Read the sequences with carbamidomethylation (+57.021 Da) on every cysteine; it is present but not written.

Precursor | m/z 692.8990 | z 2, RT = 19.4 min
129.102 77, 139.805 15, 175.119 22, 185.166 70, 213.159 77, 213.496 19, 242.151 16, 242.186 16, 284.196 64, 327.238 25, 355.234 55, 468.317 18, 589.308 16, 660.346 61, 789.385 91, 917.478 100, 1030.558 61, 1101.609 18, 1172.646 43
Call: IVAALKEASGNGVR (99%)
Elemental formula: C59H105N19O19; Theoretical neutral mass: 1383.7834 Da; Matched intensity: 87%; Bonds covered: 8 of 13; Measured neutral mass: 1383.783 Da
Fragment matches: 175.119 is y1, 589.308 is y6, 660.346 is y7, 789.385 is y8, 917.478 is y9, 1030.558 is y10, 1101.609 is y11, 1172.646 is y12, 213.159 is b2, 284.196 is b3, 355.234 is b4, 468.317 is b5, 185.166 is a2, 327.238 is a4, 242.151 is internal VAA, 242.186 is internal LK

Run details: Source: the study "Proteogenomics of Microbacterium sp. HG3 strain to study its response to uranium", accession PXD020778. The specimen is from Microbacterium sp. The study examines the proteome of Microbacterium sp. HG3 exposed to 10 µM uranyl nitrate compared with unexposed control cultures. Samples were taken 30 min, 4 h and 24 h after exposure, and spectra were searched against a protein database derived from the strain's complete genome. Sample details: strain: HG3. Digestion was done with trypsin. For these measurements the instrument was Q Exactive HF.